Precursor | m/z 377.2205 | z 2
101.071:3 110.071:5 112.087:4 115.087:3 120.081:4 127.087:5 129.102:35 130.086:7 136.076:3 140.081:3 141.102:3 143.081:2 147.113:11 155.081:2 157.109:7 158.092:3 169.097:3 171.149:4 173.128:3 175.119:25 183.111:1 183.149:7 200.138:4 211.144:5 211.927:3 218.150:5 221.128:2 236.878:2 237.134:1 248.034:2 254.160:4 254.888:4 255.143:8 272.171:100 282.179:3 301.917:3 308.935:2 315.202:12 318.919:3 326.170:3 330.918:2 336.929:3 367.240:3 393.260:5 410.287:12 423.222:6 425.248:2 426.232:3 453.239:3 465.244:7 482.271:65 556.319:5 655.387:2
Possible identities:
- KPGAQPR: tentative, 50%
Precursor neutral mass: 752.426 Da
Labelled peaks:
m/z 272.171: y2
m/z 482.271: b5
m/z 175.119: y1
m/z 255.143: y2-NH3
m/z 157.109: y1-H2O
m/z 465.244: b5-NH3
m/z 127.087: PG-CO internal
m/z 254.160: y2-H2O
m/z 112.087: R-NH3 immonium
m/z 158.092: y1-NH3
m/z 101.071: Q immonium
m/z 169.097: b4-NH3^2
m/z 155.081: PG internal

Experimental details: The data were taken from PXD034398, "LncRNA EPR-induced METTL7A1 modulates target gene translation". The biological material was derived from Mus musculus. Digestion of the proteins employed trypsin. Instrument | Q Exactive.